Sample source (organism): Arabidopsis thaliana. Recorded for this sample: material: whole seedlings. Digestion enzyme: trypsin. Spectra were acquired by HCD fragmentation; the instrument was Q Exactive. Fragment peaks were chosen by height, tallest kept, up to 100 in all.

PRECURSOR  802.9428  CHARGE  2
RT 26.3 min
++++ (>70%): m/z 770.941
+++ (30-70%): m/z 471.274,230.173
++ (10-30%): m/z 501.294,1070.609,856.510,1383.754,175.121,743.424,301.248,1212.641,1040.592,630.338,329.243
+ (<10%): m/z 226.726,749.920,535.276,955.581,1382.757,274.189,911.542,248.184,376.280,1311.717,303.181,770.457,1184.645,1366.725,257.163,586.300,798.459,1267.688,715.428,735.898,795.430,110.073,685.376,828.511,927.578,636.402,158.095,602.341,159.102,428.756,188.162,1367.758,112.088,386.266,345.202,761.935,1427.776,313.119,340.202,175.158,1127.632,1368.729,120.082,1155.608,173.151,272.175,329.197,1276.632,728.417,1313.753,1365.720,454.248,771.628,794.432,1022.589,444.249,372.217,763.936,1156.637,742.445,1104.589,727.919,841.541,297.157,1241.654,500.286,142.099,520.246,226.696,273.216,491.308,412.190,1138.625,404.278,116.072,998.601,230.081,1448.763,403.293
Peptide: [+229.1629]-VGDELLVDGGM[+15.9949]VR
Confidence: 0.99
PTMs: a TMT 6/10/11-plex tag on the N-terminus and oxidation on M11 | Molecular formula: C65[13C]4H118N17[15N]O23S | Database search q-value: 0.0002 | Observed mass: 1603.871 Da | Order not shown by the fragments: none
Labelled peaks: 112.088 = immonium R-NH3, 158.095 = y1-NH3, 175.121 = y1, 230.081 = int DGG, 230.173 = cleaved tag, 257.163 = y2-NH3, 274.189 = y2, 301.248 = a1, 329.243 = b1, 386.266 = b2, 471.274 = y5-CH4SO, 501.294 = b3, 535.276 = y5, 586.300 = y6-CH4SO, 602.341 = a4, 630.338 = b4, 685.376 = y7-CH4SO, 715.428 = a5, 743.424 = b5, 770.941 = precursor-CH4SO++, 794.432 = precursor-NH3++, 798.459 = y8-CH4SO, 828.511 = a6, 856.510 = b6, 911.542 = y9-CH4SO, 927.578 = a7, 955.581 = b7, 1040.592 = y10-CH4SO, 1070.609 = b8, 1104.589 = y10, 1127.632 = b9, 1155.608 = y11-CH4SO, 1184.645 = b10, 1212.641 = y12-CH4SO, 1267.688 = b11-CH4SO, 1276.632 = y12